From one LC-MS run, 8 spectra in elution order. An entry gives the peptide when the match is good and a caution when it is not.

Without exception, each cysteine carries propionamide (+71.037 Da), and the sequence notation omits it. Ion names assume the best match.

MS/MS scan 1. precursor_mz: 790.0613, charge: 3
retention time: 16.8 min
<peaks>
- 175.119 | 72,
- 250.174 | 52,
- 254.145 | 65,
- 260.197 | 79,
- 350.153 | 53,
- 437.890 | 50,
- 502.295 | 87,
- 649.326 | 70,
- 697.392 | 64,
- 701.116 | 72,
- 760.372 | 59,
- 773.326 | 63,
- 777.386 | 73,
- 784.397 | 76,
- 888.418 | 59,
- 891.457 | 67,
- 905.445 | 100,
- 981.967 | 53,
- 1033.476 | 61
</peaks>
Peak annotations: 260.197 = y2, 502.295 = y4, 649.326 = y5, 777.386 = y6, 905.445 = y7, 254.145 = b3, 891.457 = b11, 760.372 = y6-NH3, 888.418 = y7-NH3, 981.967 = b21-H2O++, 784.397 = precursor-NH3+++
Possible sequences:
#1 GPVKPSGGPGGGGTQTQQQM(ox)NQLK [90%]
PTMs: oxidation on M20
Share of listed intensity explained: 62%
Bond coverage: 7 of 23
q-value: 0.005
Protein match: Probable ATP-dependent RNA helicase DDX6 (DDX6, E1BDM8)
Stretches of unproven order: G1-V3, K4-G11, G12-Q17, N21-Q22, L23-K24

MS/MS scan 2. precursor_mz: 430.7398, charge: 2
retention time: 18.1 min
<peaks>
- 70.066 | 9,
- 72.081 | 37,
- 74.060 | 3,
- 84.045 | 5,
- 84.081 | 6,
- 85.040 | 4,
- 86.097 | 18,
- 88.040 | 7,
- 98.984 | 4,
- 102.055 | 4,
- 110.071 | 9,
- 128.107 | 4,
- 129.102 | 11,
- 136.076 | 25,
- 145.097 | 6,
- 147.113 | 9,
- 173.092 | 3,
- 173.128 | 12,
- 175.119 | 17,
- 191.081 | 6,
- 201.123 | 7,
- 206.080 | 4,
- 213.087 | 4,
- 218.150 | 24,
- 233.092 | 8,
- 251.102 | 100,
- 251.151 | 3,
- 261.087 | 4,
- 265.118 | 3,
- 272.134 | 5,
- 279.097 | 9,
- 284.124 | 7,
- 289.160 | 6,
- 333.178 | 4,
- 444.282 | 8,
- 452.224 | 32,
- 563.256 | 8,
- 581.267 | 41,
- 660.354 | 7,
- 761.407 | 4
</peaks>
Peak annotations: 147.113 = y1, 444.282 = y4, 660.354 = y6, 761.407 = y7, 201.123 = b2, 129.102 = y1-H2O, 173.128 = a2, 70.066 = imm(P), 72.081 = imm(V), 74.060 = imm(T), 84.045 = imm(E-H2O), 84.081 = imm(K-NH3), 86.097 = imm(L/I), 102.055 = imm(E)
Possible sequences:
#1 VTSEPSLK [60%]

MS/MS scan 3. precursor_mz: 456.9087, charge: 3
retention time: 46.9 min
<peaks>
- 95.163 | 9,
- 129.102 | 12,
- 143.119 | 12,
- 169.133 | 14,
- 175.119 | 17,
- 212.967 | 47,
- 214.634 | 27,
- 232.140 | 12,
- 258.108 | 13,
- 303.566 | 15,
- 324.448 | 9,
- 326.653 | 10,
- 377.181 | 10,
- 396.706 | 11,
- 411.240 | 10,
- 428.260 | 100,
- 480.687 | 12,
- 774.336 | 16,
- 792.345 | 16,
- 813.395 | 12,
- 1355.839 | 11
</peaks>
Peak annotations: 175.119 = y1, 232.140 = y2, 428.260 = y4, 214.634 = y4++, 411.240 = y4-NH3
Possible sequences:
#1 KEMPGGGARGPVGR [50%]

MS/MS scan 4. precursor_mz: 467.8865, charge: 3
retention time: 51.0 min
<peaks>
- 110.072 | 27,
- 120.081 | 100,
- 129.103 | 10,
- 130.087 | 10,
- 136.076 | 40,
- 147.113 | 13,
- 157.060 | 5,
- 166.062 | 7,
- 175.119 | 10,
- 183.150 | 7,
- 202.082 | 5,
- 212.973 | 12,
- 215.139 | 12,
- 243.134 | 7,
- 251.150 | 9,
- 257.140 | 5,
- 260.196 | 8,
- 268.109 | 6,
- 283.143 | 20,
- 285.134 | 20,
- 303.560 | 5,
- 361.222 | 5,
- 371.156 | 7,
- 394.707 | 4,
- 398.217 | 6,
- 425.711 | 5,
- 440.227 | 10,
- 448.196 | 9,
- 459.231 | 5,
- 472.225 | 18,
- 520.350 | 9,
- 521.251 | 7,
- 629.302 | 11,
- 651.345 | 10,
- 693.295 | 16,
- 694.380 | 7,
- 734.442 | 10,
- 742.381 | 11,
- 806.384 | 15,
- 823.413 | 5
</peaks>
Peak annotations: none made
Possible sequences: no reliable match

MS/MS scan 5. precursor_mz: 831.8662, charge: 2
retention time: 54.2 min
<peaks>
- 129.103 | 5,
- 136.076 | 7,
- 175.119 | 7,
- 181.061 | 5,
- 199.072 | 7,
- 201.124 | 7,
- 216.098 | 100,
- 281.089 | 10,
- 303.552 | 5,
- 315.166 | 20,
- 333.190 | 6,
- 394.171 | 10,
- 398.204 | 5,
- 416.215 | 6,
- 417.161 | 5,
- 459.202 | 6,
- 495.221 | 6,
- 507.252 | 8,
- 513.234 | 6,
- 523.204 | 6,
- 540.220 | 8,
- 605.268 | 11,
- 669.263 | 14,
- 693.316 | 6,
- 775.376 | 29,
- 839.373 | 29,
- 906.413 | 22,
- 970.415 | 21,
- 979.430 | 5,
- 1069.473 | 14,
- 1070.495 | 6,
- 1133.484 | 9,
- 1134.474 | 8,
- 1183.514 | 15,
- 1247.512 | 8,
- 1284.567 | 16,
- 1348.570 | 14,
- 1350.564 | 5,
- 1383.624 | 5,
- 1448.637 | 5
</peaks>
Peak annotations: none made
Possible sequences: no confident match

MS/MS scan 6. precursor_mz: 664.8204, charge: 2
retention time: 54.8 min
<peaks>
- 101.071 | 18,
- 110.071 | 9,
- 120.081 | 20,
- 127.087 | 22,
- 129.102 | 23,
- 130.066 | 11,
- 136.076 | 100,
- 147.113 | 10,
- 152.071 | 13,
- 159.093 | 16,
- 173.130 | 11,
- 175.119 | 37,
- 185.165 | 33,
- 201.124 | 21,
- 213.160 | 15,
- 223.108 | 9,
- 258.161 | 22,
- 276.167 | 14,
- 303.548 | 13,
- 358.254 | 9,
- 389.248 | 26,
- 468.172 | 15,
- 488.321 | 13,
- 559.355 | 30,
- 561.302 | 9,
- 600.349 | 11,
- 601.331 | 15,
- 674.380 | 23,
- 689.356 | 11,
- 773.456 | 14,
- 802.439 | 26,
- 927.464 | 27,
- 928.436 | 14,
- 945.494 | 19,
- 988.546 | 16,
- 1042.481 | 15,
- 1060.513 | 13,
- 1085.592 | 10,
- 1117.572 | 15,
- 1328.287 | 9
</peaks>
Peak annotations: none made
Possible sequences: not identified

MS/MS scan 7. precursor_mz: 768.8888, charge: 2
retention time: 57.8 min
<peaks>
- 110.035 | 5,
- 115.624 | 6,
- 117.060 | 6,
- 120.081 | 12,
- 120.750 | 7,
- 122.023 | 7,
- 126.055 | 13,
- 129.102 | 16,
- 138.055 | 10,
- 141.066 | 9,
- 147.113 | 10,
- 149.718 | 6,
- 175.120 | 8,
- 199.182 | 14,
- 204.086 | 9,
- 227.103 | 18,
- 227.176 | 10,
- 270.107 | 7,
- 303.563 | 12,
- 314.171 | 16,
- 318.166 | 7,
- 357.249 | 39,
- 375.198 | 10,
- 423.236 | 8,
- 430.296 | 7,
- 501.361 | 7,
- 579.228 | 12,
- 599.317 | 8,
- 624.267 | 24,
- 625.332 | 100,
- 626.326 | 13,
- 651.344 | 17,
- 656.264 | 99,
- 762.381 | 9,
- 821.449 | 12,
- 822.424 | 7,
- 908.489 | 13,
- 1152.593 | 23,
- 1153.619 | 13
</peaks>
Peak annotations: 147.113 = y1, 375.198 = y3, 651.344 = y5, 821.449 = y7, 908.489 = y8, 1152.593 = y10, 625.332 = y11++, 129.102 = y1-H2O, 141.066 = b2-H2O, 270.107 = b3-H2O, 599.317 = int PPFSGI, 120.081 = imm(F)
Possible sequences:
#1 GTEPPFSGIYLNNK [98%]
PTMs: none
Share of listed intensity explained: 38%
Bond coverage: 7 of 13
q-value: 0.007
Protein match: Peptide-methionine (R)-S-oxide reductase (MSRB2, F1MGJ1)
Stretches of unproven order: G1-E3, P5-F6, G8-I9, Y10-L11

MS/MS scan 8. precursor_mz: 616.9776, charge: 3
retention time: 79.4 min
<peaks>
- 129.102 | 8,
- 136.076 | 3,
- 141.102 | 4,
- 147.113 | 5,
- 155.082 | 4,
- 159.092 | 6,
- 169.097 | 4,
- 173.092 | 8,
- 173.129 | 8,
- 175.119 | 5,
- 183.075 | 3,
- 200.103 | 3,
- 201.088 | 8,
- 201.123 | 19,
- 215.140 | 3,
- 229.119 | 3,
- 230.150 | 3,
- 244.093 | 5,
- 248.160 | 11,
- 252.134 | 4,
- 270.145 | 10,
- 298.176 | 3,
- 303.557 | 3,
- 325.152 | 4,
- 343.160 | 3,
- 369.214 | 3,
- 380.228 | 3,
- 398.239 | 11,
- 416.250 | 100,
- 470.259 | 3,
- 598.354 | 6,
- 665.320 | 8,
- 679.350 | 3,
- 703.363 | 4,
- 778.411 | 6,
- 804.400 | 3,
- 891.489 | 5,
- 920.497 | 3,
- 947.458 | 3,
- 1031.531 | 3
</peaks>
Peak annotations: none made
Possible sequences: unknown

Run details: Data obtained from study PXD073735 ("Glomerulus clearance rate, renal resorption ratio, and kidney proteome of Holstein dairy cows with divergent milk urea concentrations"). The analysed material came from Bos taurus. Sample conditions: strain: German Holstein; material: kidney cortex and medulla; medium: total mixed ration, 15% crude protein. For digestion, trypsin was used. Note that the instrument was Q Exactive HF.